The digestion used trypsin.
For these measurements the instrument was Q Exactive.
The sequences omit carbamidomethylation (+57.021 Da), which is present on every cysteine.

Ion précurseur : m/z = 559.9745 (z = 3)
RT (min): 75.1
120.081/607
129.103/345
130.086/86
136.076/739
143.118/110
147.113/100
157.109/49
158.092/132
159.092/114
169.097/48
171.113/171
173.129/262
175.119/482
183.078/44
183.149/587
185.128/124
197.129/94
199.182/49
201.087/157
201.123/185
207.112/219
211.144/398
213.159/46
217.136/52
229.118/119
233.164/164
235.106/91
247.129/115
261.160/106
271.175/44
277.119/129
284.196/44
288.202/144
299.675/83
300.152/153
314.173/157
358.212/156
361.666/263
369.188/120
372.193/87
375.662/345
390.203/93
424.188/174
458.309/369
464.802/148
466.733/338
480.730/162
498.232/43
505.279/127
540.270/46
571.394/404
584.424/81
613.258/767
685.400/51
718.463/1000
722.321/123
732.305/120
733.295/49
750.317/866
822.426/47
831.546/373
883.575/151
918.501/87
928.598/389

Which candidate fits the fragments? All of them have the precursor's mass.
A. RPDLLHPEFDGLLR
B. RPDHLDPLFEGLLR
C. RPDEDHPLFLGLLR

Answer: C

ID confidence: 99%
Identified fragments:
- imm F, 120.081
- internal LG-CO, 143.118
- y1-H2O, 157.109
- y1-NH3, 158.092
- internal LG, 171.113
- y1, 175.119
- internal PL-CO, 183.149
- internal PL, 211.144
- internal LF-CO, 233.164
- internal LF, 261.160
- y2-NH3, 271.175
- internal LGL, 284.196
- y2, 288.202
- internal PLF, 358.212
- b3, 369.188
- b6^2, 375.662
- b7^2, 424.188
- y4, 458.309
- y8^2, 464.802
- b8^2, 480.730
- b4, 498.232
- y5, 571.394
- b5, 613.258
- y6, 718.463
- a6, 722.321
- b6-H2O, 732.305
- b6-NH3, 733.295
- b6, 750.317
- y7, 831.546
- y8, 928.598